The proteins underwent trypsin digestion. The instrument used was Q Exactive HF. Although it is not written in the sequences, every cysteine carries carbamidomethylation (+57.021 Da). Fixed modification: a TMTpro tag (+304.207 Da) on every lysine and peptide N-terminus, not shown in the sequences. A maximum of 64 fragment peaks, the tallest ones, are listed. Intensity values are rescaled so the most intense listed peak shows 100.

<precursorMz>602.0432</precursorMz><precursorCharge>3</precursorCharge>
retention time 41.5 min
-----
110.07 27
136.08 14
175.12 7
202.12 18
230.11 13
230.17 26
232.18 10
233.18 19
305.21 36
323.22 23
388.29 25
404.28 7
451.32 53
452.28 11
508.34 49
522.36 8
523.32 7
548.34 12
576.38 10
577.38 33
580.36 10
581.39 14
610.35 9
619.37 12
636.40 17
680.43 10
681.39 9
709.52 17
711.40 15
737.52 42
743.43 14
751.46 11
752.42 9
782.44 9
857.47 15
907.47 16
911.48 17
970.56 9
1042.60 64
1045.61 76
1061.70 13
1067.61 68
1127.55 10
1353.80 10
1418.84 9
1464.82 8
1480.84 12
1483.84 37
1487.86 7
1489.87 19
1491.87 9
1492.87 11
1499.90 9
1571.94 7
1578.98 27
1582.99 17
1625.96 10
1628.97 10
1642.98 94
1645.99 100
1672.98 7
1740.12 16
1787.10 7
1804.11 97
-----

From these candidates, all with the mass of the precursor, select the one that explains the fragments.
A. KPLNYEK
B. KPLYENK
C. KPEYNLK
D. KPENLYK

Option: A; peptide: KPLNYEK.

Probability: 99%
Labelled peaks:
- y1, 451.32
- y2, 580.36
- y3, 743.43
- y4, 857.47
- y5, 970.56
- y6, 1067.61
- b1, 737.52
- b4, 1061.70
- b6, 1353.80
- a1, 709.52
- parent, 1804.11
- immonium Y, 136.08
- cleaved tag, 305.21